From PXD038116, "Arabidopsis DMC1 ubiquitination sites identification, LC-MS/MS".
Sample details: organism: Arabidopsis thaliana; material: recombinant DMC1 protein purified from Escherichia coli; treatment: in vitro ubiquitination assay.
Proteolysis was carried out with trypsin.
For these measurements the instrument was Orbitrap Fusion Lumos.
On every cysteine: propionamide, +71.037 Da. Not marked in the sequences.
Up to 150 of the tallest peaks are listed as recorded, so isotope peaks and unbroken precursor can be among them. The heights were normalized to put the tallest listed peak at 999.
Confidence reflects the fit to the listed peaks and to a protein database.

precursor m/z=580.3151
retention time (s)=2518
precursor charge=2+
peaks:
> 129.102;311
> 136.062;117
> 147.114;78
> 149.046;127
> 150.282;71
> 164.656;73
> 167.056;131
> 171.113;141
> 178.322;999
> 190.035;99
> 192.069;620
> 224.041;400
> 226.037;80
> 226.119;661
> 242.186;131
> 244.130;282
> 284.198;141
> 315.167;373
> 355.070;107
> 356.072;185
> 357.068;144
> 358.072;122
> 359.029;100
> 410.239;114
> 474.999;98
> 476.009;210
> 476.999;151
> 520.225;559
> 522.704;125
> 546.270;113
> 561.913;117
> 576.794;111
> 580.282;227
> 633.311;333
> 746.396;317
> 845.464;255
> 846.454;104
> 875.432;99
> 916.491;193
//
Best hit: GSVAVLIKDEE, firm
PTMs: none
Calculated monoisotopic mass: 1158.6132 Da
Error: +2.1 ppm
Explained intensity: 36%
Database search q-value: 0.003
Measured neutral mass: 1158.616 Da
Order not fixed by the main ion series: G1-V3, K8-E11
Peak identities: 226.12 (b3-H2O), 244.13 (b3), 284.20 (internal-AVL), 315.17 (b4), 520.23 (y4), 633.31 (y5), 746.40 (y6), 845.46 (y7), 916.49 (y8)